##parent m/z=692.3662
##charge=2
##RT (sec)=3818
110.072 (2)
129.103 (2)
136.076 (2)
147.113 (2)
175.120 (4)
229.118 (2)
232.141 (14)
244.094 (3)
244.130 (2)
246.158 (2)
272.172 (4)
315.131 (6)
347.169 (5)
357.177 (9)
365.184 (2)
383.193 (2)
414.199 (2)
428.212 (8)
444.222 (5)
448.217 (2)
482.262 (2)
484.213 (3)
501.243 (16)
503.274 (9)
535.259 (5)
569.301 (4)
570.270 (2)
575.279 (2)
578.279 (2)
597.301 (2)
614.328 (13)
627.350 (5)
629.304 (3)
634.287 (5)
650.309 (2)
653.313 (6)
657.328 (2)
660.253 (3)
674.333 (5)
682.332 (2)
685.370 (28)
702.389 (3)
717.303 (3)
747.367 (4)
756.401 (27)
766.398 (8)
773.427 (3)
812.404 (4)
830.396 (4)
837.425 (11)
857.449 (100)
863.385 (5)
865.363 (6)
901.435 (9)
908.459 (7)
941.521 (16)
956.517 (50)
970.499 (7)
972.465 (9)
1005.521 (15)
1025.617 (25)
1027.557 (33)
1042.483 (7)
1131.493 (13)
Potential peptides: {"LDQAVTAALGPN[Deamidated]GR": 0.99}
Modified residues: deamidation on N12
Calculated mass: 1382.7154 Da
Error: +1.8 ppm
Intensity explained: 59%
Backbone bonds with an ion: 12 of 13
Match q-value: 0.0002
Measured neutral mass: 1382.718 Da
Order not shown by the fragments: L1-D2
Annotated peaks: 175.12: y1, 229.12: b2, 232.14: y2, 244.09: int(DQ), 244.13: int(TAA), 315.13: int(DQA), 347.17: y3, 357.18: b3, 383.19: int(LGPN[Deamidated]), 414.20: int(DQAV), 428.21: b4, 444.22: y4, 484.21: y5-NH3, 501.24: y5, 569.30: y12-H2O^2, 597.30: y6-NH3, 614.33: y6, 685.37: y7, 756.40: y8, 857.45: y9, 956.52: y10, 1027.56: y11

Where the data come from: Organisms in this study: Homo sapiens and Toxoplasma gondii RH. Protein cleavage by trypsin. Instrument | Q Exactive HF.